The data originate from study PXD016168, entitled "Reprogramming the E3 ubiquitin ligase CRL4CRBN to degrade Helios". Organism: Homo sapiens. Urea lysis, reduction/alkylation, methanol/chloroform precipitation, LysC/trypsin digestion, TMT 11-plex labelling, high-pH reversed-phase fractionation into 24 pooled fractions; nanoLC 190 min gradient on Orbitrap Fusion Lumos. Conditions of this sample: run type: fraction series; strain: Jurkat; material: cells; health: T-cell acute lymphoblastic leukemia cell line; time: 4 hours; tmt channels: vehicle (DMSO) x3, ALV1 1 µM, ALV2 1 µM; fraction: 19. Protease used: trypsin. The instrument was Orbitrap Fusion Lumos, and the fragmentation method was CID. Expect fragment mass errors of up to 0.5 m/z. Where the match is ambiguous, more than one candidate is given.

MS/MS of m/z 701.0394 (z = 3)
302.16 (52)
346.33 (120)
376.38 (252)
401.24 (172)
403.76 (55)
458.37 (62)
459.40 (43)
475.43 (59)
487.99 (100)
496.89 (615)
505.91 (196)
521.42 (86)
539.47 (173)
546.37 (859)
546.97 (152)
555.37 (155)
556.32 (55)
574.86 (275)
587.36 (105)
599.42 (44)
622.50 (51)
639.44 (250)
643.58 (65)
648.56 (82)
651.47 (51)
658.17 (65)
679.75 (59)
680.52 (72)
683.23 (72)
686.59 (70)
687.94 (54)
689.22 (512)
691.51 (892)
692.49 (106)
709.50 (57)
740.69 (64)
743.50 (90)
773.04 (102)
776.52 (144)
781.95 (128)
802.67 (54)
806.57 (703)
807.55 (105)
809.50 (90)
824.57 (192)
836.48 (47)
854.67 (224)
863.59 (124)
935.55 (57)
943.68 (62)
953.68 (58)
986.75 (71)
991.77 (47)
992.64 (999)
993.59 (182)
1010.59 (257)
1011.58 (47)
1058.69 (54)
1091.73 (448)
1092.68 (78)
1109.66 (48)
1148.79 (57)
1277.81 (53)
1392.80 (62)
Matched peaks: y1 (376.38), y2 (539.47), y3 (622.50), y4 (709.50), y5 (824.57), y6 (953.68), y7 (1010.59), y7^2 (505.91), y8 (1109.66), y8^2 (555.37), y9^2 (648.56), b4 (643.58), b5 (806.57), b6 (992.64), b7 (1091.73), b7^2 (546.37), b8 (1148.79), b8^2 (574.86), b9 (1277.81), b10 (1392.80), b11^2 (740.69), b12^2 (781.95), b13^2 (863.59), y2-18 (521.42), y4-18 (691.51), y6-18 (935.55), b10-18^2 (687.94), b12-18^2 (773.04), b13-18^2 (854.67), b6^2 or y7-18^2 (496.89), b9^2 or y9-18^2 (639.44), b6 iso1 (993.59), y7 iso1 (1011.58)
Candidate: [TMT6plex]-VLNSYWVGEDST[Dehydrated]YK[TMT6plex] (0.70) / [TMT6plex]-VLNSYWVGEDS[Dehydrated]TYK[TMT6plex] (0.15)
These differ only in where the modification sits.
Protein: Large ribosomal subunit protein eL15 (RPL15, P61313)